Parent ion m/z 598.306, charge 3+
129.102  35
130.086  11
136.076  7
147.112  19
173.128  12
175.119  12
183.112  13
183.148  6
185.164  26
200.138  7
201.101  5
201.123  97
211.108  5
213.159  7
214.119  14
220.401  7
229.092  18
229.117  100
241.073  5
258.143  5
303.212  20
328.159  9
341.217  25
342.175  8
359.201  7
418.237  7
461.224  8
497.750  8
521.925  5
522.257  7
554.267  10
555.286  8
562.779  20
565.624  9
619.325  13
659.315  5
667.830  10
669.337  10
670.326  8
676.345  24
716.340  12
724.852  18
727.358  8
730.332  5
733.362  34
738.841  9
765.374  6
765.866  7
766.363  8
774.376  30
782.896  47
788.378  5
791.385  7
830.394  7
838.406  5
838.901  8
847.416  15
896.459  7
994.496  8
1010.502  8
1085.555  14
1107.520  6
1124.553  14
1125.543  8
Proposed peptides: {"VEVNNLNNLNNHDRK": "99%"}
PTMs: none
Formula: C73H121N27O26
Monoisotopic mass: 1791.8976 Da
Bond coverage: 12 of 14
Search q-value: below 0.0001
Protein's organism: Homo sapiens
Measured neutral mass: 1791.896 Da
Order taken from the database: L9-N10, N11-H12
Peak assignments:
ion	m/z
y1-H2O	129.102
y1-NH3	130.086
y1	147.112
a2	201.123
b2-H2O	211.108
int(VN)	214.119
int(NN)	229.092
b2	229.117
y2	303.212
int(VNN)	328.159
int(NNL)	342.175
y3	418.237
y9-NH3++	554.267
y9++	562.779
y10++	619.325
y11-NH3++	667.830
y5	669.337
y11++	676.345
y12-NH3++	724.852
y12++	733.362
y6-H2O	765.374
b7-NH3	766.363
y13-NH3++	774.376
y13++	782.896
y14-H2O++	838.406
y14-NH3++	838.901
y14++	847.416
y7	896.459
y8	1010.502
y9-NH3	1107.520
b10	1124.553

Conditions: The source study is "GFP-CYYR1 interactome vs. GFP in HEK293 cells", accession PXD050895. The sample analysed here came from Homo sapiens. Conditions of this sample: strain: HEK293; material: cell lysate; extract: GFP-Trap affinity pull-down. Digestion: trypsin. How were the spectra acquired? On Q Exactive HF-X, using HCD.